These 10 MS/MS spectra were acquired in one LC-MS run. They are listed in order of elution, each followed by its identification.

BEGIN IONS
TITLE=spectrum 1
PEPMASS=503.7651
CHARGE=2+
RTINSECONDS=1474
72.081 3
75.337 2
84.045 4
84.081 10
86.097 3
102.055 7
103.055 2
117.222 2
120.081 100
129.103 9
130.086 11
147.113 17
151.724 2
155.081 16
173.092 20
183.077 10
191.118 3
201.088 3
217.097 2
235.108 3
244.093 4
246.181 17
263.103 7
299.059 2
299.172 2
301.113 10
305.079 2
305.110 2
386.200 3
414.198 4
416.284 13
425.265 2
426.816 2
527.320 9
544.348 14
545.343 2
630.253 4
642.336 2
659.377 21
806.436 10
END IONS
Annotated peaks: imm. F at 120.081, y6 at 659.377, a2 at 173.092, y2 at 246.181, y1 at 147.113, y5 at 544.348, y4 at 416.284, y1-NH3 at 130.086, DQG internal at 301.113, imm. K-NH3 at 84.081, b2-H2O at 183.077, y7 at 806.436, y1-H2O at 129.103, y5-NH3 at 527.320, FD internal at 263.103, a1 at 102.055, DQ internal at 244.093, imm. E-H2O at 84.045, b6-H2O at 630.253, DQGI internal at 414.198, b2 at 201.088, imm. V at 72.081, FD-CO internal at 235.108, imm. L/I at 86.097, y6-NH3 at 642.336, QGI internal at 299.172
Sequence: EAFDQGIVK (firm, 99%)
Modifications: none
Theoretical neutral mass: 1005.5131 Da
Matched intensity: 88%
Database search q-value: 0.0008
Stretches of unproven order: E1-A2, G6-I7

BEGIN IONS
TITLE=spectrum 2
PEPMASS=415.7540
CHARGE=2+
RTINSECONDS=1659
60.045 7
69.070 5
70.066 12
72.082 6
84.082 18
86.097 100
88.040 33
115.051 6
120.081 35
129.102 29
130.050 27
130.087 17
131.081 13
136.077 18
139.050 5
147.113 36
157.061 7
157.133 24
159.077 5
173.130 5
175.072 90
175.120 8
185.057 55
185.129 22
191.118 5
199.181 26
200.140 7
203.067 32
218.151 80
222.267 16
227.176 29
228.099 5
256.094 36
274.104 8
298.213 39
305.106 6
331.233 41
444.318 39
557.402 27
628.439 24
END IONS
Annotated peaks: imm. L/I at 86.097, a2 at 175.072, y2 at 218.151, b2-H2O at 185.057, y3 at 331.233, AIL internal at 298.213, y4 at 444.318, b3-H2O at 256.094, y1 at 147.113, a1 at 88.040, b2 at 203.067, y1-H2O at 129.102, IL internal at 227.176, y5 at 557.402, IL-CO internal at 199.181, y6 at 628.439, AI-CO internal at 157.133, AI internal at 185.129, imm. K-NH3 at 84.082, y1-NH3 at 130.087, SA-CO internal at 131.081, b3 at 274.104, imm. S at 60.045, y2-H2O at 200.140, SA internal at 159.077
Sequence: DSAILLAK (firm, 99%)
Modifications: none
Theoretical neutral mass: 829.4909 Da
Matched intensity: 83%
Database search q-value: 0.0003
Stretches of unproven order: D1-S2

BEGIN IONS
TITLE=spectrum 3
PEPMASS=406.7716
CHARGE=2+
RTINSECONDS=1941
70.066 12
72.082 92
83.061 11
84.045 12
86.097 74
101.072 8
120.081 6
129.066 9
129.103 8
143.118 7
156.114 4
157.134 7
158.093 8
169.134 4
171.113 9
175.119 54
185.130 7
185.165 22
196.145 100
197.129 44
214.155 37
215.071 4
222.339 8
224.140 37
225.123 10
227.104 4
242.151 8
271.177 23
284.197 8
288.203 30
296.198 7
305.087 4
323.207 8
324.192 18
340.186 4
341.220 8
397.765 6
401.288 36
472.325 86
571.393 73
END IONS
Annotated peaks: imm. V at 72.082, y4 at 472.325, imm. L/I at 86.097, y5 at 571.393, y1 at 175.119, a2 at 214.155, b2-H2O at 224.140, y3 at 401.288, y2 at 288.203, y2-NH3 at 271.177, b3-NH3 at 324.192, imm. Q-NH3 at 84.045, b2-NH3 at 225.123, VA internal at 171.113, y1-NH3 at 158.093, a1 at 101.072, LVA internal at 284.197, b3-H2O at 323.207, b3 at 341.220, b2 at 242.151, VA-CO internal at 143.118, AI internal at 185.130, AI-CO internal at 157.134, p-H2O++ at 397.765
Sequence: QLVAILR (firm, 98%)
Modifications: none
Theoretical neutral mass: 811.5280 Da
Matched intensity: 73%
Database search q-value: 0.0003
Stretches of unproven order: Q1-L2

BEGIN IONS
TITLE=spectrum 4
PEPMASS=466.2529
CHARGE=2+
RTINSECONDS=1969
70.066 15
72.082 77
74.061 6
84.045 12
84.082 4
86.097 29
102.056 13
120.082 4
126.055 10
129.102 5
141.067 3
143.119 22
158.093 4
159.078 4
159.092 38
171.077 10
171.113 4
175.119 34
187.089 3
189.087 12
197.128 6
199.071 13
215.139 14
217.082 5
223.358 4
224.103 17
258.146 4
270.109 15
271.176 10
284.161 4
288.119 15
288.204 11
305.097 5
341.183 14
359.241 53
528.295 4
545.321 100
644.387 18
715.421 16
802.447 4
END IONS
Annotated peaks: y4 at 545.321, imm. V at 72.082, y3 at 359.241, imm. W at 159.092, y1 at 175.119, imm. L/I at 86.097, AV-CO internal at 143.119, y5 at 644.387, y6 at 715.421, b3-H2O at 270.109, b3 at 288.119, b2-H2O at 199.071, a1 at 102.056, imm. E-H2O at 84.045, a2 at 189.087, y2 at 288.204, y2-NH3 at 271.176, b2 at 217.082, y1-NH3 at 158.093, AV internal at 171.113, SA internal at 159.078, y4-NH3 at 528.295, SAV internal at 258.146, SA-H2O internal at 141.067
Sequence: ESAVWALR (firm, 99%)
Modifications: none
Theoretical neutral mass: 930.4923 Da
Matched intensity: 81%
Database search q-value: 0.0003
Stretches of unproven order: E1-S2

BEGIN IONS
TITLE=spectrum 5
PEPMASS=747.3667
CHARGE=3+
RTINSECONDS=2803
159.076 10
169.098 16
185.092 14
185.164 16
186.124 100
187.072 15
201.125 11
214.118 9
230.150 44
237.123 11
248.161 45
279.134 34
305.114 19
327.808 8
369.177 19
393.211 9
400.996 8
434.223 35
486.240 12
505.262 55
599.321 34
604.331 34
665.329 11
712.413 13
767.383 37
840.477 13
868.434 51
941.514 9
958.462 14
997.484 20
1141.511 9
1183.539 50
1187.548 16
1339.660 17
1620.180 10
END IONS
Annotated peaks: y5 at 505.262, y8 at 868.434, y11 at 1183.539, y2 at 248.161, b2 at 230.150, y7 at 767.383, y4 at 434.223, y6 at 604.331, y9 at 997.484, GE internal at 187.072, b8 at 958.462, PS internal at 185.092, b4-NH3++ at 237.123, PSFSFV internal at 665.329, GE-CO internal at 159.076, b3 at 393.211
Sequence: TKYPSFSFVGEETYVAGETK (firm, 99%)
Modifications: none
Theoretical neutral mass: 2239.0685 Da
Matched intensity: 55%
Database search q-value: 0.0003
Stretches of unproven order: T1-K2, P4-F8, G10-E11, G17-E18, T19-K20

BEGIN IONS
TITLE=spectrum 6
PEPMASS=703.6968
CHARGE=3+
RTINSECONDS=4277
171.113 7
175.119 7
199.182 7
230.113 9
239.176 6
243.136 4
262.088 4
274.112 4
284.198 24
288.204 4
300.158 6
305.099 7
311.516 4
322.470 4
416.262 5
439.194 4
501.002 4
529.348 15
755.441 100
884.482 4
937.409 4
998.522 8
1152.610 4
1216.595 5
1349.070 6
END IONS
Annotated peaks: y6 at 755.441, b3 at 284.198, y4 at 529.348, y8 at 998.522, y1 at 175.119, b2 at 171.113, LEG internal at 300.158, y10 at 1216.595, y3 at 416.262, M[+15.9949]N internal at 262.088, GFYA internal at 439.194, LE internal at 243.136, y2 at 288.204, y7 at 884.482
Sequence: GLILEGFYAM[+15.9949]NEPELQIR (firm, 99%)
Modifications: oxidation on M10
Theoretical neutral mass: 2108.0612 Da
Matched intensity: 78%
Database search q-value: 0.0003
Stretches of unproven order: G1-L2, L4-Y8, A9-M10, P13-E14

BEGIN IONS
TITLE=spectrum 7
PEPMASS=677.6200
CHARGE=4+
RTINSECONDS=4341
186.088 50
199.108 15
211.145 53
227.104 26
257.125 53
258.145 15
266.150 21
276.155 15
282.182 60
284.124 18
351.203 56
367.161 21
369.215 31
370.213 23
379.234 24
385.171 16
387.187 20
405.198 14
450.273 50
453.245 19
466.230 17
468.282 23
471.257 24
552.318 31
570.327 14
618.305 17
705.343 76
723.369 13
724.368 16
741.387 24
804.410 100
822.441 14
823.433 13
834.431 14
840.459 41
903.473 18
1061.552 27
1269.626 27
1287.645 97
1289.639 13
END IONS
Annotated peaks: y7 at 804.410, y12 at 1287.645, y6 at 705.343, PLA internal at 282.182, b3 at 257.125, LP internal at 211.145, b2 at 186.088, b9 at 840.459, PLAS internal at 369.215, b6-H2O at 552.318, y12-H2O at 1269.626, y10 at 1061.552, PE internal at 227.104, b8 at 741.387, b5 at 471.257, b4 at 370.213, PLASV internal at 468.282, y3-H2O at 387.187, b5-H2O at 453.245, y8 at 903.473, PEG internal at 284.124, y5 at 618.305, b8-NH3 at 724.368, PEGT internal at 385.171, PE-CO internal at 199.108, y2 at 276.155, y2-H2O at 258.145, b9-H2O at 822.441, b6 at 570.327, y3 at 405.198, b9-NH3 at 823.433
Sequence: NAALTVGNVLPLASVPEGTVVSNVEEK (firm, 99%)
Modifications: none
Theoretical neutral mass: 2706.4440 Da
Matched intensity: 81%
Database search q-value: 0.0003
Stretches of unproven order: N1-A2, G7-N8, L10-V15, P16-E17, G18-T19, N23-V24, E26-K27

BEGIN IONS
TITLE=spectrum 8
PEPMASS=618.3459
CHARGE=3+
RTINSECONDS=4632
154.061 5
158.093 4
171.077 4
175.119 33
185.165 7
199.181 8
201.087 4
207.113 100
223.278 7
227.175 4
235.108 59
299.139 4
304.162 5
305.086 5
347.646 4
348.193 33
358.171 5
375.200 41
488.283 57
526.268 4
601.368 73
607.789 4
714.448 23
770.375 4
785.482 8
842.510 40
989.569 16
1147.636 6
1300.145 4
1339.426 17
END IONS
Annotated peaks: a2 at 207.113, y5 at 601.368, b2 at 235.108, y4 at 488.283, y3 at 375.200, y8 at 842.510, b3 at 348.193, y1 at 175.119, y6 at 714.448, y9 at 989.569, II-CO internal at 199.181, y7 at 785.482, y11 at 1147.636, y3-NH3 at 358.171, y2 at 304.162, AE internal at 201.087, II internal at 227.175, y1-NH3 at 158.093
Sequence: SFLVTSAGTFGAIILAER (firm, 99%)
Modifications: none
Theoretical neutral mass: 1852.0094 Da
Matched intensity: 88%
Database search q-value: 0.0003
Stretches of unproven order: S1-F2, V4-A7, G8-T9

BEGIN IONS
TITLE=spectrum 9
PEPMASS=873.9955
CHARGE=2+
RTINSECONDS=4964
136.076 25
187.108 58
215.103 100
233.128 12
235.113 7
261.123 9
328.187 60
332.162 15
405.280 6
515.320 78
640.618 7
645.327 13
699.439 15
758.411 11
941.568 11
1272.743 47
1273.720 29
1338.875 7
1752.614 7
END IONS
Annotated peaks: b2 at 215.103, y5 at 515.320, b3 at 328.187, a2 at 187.108, imm. Y at 136.076, y7 at 699.439, PYA internal at 332.162, PYALEA internal at 645.327, PY-CO internal at 233.128, y9 at 941.568, PY internal at 261.123
Sequence: DVLFPYALEALPGTLK (good, 90%)
Modifications: none
Theoretical neutral mass: 1745.9604 Da
Matched intensity: 77%
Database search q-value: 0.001
Stretches of unproven order: D1-V2, F4-A7, L8-E9, A10-L11, P12-K16

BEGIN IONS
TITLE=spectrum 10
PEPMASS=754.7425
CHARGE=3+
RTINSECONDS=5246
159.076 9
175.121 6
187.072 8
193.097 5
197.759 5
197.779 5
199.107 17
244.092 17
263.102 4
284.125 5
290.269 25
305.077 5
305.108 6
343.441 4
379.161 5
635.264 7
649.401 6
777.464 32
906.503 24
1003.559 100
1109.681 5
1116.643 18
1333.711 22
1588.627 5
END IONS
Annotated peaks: y9 at 1003.559, y7 at 777.464, y8 at 906.503, y10 at 1116.643, PT internal at 199.107, b3 at 244.092, a2 at 159.076, b2 at 187.072, b6 at 635.264, y1 at 175.121, y5 at 649.401, PEG internal at 284.125
Sequence: DAGYLDISPTILPEGAFTLIR (good, 90%)
Modifications: none
Theoretical neutral mass: 2261.1943 Da
Matched intensity: 72%
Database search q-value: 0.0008
Stretches of unproven order: D1-A2, Y4-D6, I7-I11, G15-A16, F17-I20

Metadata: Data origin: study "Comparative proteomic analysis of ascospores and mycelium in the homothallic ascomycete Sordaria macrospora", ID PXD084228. In terms of species, the sample is from Sordaria macrospora. The proteins had been digested by trypsin. Fragment spectra were generated by HCD and measured on Q Exactive HF.